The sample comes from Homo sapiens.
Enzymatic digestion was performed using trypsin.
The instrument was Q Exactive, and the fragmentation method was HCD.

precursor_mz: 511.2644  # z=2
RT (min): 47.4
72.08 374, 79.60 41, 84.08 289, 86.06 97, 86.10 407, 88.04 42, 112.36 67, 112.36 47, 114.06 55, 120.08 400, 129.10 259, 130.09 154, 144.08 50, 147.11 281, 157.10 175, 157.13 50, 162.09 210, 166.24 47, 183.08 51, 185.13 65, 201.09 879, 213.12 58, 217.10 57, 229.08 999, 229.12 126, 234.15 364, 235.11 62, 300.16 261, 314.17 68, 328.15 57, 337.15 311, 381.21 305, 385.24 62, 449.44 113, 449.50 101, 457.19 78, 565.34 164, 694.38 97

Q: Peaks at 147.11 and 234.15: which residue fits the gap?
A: The match is serine (S): gap 87.04, residue mass 87.03.

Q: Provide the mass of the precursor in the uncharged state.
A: 1020.514 Da, from (m/z − 1.00728) × 2.

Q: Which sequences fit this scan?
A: [+26.0157]-SDVEAIFSK
Reliability: fairly high, 85%
Other candidates: another sequence or form (very low, 15%)

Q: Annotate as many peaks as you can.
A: 72.08 immonium V; 84.08 immonium K-NH3; 86.06 a1; 86.10 immonium L/I; 88.04 immonium D; 114.06 b1; 120.08 immonium F; 129.10 y1-H2O; 130.09 y1-NH3; 147.11 y1; 157.13 internal AI-CO; 185.13 internal AI; 201.09 a2; 217.10 internal FS-H2O; 229.08 b2; 229.12 internal VE; 234.15 y2; 235.11 internal FS; 300.16 a3; 314.17 internal EAI; 328.15 b3; 381.21 y3; 457.19 b4; 565.34 y5; 694.38 y6

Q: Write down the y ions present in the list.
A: y1, y2, y3, y5 and y6.